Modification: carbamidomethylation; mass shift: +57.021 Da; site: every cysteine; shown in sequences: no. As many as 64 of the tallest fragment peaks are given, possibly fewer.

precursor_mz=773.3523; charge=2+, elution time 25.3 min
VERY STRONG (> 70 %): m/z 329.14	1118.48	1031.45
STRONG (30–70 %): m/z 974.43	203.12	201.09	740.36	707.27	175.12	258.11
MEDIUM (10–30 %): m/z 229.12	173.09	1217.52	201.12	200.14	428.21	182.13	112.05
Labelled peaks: a2 at 173.09, y1 at 175.12, b2 at 201.09, int. EQ at 258.11, b3 at 329.14, b4 at 428.21, y5 at 707.27, y8 at 974.43, y9 at 1031.45, y10 at 1118.48
Top candidate: AEQVSGPAVCQEDR - very strong
Elemental formula: C61H100N20O25S
Theoretical neutral mass: 1544.6889 Da
Mass error: +0.7 ppm
Order not shown by the fragments: A1-E2, P7-V9, C10-D13

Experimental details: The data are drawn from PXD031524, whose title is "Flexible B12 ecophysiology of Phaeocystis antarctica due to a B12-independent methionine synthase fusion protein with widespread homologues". Sample from Phaeocystis antarctica. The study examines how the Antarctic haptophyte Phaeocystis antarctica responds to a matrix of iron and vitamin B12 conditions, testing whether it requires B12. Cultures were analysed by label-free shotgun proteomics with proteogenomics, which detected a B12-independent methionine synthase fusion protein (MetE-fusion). Tryptic digests of culture proteins; trap and C18 reverse-phase nano-LC (140 min gradient) on a Q Exactive Orbitrap, data-dependent top-10 MS2, label-free. The proteins underwent trypsin digestion. Run on Q Exactive.